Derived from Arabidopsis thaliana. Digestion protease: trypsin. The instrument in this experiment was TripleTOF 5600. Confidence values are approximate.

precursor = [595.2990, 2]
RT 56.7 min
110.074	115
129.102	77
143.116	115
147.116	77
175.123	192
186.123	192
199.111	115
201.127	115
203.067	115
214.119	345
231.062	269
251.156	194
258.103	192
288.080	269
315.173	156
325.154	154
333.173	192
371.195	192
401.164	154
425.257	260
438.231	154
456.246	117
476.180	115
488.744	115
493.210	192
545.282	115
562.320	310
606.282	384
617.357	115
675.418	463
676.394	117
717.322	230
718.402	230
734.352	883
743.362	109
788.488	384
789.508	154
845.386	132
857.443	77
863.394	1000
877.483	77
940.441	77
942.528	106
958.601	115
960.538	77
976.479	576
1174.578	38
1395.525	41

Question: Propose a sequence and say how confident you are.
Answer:
1) GGVLEQIC(+57.02)EGK [0.99]

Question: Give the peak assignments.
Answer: 129.102 [y1-H2O]; 186.123 [a3]; 214.119 [b3]; 371.195 [internal LEQ]; 438.231 [b5-H2O]; 456.246 [b5]; 476.180 [y4-NH3]; 488.744 [y8^2]; 493.210 [y4]; 717.322 [y6-NH3]; 734.352 [y6]; 845.386 [y7-H2O]; 863.394 [y7]; 976.479 [y8]

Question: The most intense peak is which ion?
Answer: The ion at m/z 863.394 is y7, corresponding to the last 7 residues (EQICEGK), charge 1+.

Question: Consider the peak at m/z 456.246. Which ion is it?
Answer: The m/z 456.246 peak is b5, meaning the first 5 residues (GGVLE), charge 1+.

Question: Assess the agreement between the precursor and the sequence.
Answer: theoretical_mz=595.2977; error=+2.2 ppm.

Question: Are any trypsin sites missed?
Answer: None.